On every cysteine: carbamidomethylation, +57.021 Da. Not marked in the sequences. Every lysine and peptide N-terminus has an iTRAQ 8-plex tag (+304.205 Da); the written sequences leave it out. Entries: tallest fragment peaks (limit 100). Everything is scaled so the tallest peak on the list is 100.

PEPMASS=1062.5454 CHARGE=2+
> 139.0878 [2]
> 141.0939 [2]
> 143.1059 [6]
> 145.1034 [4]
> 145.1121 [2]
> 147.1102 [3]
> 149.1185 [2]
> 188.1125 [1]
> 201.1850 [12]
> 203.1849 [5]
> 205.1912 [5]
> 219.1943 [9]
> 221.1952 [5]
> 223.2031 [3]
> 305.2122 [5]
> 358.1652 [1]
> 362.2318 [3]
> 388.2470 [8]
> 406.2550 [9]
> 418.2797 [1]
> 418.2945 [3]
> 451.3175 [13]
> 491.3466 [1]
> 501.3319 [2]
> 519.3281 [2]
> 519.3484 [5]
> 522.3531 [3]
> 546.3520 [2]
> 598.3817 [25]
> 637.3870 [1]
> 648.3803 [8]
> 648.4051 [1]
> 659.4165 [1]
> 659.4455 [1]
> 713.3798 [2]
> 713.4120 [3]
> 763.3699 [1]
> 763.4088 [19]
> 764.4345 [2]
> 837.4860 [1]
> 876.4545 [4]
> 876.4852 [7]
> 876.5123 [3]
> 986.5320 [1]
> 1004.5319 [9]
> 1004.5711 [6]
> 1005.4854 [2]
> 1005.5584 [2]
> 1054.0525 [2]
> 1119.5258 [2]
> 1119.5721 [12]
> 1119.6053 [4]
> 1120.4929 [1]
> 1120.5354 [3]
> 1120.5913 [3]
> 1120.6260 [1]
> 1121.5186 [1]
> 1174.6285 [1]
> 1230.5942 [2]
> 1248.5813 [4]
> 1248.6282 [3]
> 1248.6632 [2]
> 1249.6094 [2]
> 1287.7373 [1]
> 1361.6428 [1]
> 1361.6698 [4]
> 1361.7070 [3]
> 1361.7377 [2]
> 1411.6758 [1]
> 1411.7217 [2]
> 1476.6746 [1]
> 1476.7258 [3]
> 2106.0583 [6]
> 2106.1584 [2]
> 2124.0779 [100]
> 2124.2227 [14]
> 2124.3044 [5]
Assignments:
451.3175 y1
598.3817 y2
713.4120 y3
1120.5354 y6
1248.5813 y7
1361.7070 y8
1476.7258 y9
406.2550 b1
519.3484 b2
648.3803 b3
763.4088 b4
876.4852 b5
1004.5711 b6
1119.5721 b7
1248.6282 b8
1411.6758 b9
501.3319 b2-18
986.5320 b6-18
1230.5942 b8-18
491.3466 a2
1054.0525 parent-17(2+)
2124.0779 parent
305.2122 tag ion
What it could be:
1) TLEDLQDEYDFK	almost certain, 99%
PTMs: only the fixed ones | Calculated monoisotopic mass: 2123.0884 Da | Mass error: -5.7 ppm | Bond coverage: 11 of 11 | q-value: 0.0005 | Measured neutral mass: 2123.076 Da

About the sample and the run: Organism of origin: Felis catus. Protease used: trypsin. Which instrument? TripleTOF 5600.